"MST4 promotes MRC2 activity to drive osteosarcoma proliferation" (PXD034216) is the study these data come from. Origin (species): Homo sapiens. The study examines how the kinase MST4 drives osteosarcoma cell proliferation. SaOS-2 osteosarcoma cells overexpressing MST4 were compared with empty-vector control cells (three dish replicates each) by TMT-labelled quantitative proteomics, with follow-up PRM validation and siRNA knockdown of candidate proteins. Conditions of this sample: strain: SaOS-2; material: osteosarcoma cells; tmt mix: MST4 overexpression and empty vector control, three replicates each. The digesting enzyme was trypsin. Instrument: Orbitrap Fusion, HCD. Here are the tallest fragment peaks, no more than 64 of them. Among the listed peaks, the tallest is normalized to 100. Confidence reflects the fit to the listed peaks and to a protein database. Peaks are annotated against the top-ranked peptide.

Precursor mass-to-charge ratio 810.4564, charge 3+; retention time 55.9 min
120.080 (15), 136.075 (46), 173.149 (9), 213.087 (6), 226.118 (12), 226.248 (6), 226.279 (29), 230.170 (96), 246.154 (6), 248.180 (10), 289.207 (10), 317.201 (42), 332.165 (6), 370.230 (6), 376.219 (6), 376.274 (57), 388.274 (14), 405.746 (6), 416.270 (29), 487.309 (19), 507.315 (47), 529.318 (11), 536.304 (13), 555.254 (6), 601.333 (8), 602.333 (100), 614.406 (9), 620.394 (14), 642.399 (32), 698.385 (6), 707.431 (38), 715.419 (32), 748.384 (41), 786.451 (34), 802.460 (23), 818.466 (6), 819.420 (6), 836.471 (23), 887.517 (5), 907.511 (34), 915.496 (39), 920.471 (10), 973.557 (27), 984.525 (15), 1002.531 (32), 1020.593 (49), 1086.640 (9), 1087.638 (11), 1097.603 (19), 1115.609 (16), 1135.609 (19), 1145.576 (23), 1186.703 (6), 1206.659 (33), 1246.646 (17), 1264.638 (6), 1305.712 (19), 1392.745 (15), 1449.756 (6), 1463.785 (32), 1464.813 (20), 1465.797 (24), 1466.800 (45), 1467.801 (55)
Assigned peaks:
  376.274 y1
  536.304 y2
  748.384 y4
  819.420 y5
  920.471 y6
  1145.576 y8
  529.318 b3
  642.399 b4
  973.557 b7
  1086.640 b8
  614.406 a4
  136.075 Y immonium
  230.170 cleaved tag
  1087.638 b8 isotope
Proposed peptides:
1. (+229.16)-LEGIPAYIVVPQTAPDC(+57.02)K(+229.16), secure
Modifications: a TMT 6/10/11-plex tag on the N-terminus, carbamidomethylation on C17 and a TMT 6/10/11-plex tag on K18 | Molecular formula: C105[13C]8H183N23[15N]2O31S | Explained intensity: 27% | Bond coverage: 10 of 17 | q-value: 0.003 | Protein match: Serine racemase (SRR, Q9GZT4) | Position in protein: 97-114 | Residues whose order the peaks leave open: L1-G3, P5-Y7, P11-Q12, P15-D16